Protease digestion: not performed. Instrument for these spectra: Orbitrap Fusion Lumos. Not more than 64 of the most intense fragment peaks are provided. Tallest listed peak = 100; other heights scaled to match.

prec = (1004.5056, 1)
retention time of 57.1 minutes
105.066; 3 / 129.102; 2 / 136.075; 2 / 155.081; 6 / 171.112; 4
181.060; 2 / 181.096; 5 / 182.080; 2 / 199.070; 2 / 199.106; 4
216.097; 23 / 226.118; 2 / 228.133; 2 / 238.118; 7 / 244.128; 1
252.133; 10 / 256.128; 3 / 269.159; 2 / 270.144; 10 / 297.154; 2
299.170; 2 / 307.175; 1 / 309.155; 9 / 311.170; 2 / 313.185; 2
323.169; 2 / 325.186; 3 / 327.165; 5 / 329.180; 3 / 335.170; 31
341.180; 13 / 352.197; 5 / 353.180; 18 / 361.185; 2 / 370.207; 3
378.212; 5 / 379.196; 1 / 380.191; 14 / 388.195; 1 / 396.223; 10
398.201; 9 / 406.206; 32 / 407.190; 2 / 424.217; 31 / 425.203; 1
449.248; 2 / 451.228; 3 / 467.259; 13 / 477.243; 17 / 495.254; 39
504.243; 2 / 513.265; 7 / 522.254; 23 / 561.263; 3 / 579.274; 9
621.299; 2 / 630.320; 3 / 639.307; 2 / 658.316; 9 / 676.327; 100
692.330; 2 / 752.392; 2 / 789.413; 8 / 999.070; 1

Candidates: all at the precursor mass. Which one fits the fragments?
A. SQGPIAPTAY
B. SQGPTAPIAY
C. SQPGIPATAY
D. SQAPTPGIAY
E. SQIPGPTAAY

E

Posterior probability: 99%
Ion assignments: {"y1": 182.08, "y4": 425.20, "y5": 522.25, "y6": 579.27, "y7": 676.33, "y8": 789.41, "b2": 216.10, "b3": 329.18, "b8": 752.39, "y4-H2O": 407.19, "y5-H2O": 504.24, "y6-H2O": 561.26, "y7-H2O": 658.32, "int TAA-H2O": 226.12, "int GPT-H2O": 238.12, "int TAA": 244.13, "int PGP": 252.13, "int GPT": 256.13, "int PTA": 270.14, "int GPTA": 327.17, "int PTAA": 341.18, "int PGPT": 353.18, "int QIPG": 396.22, "int PGPTA": 424.22, "int PGPTAA": 495.25, "Imm-Y": 136.08}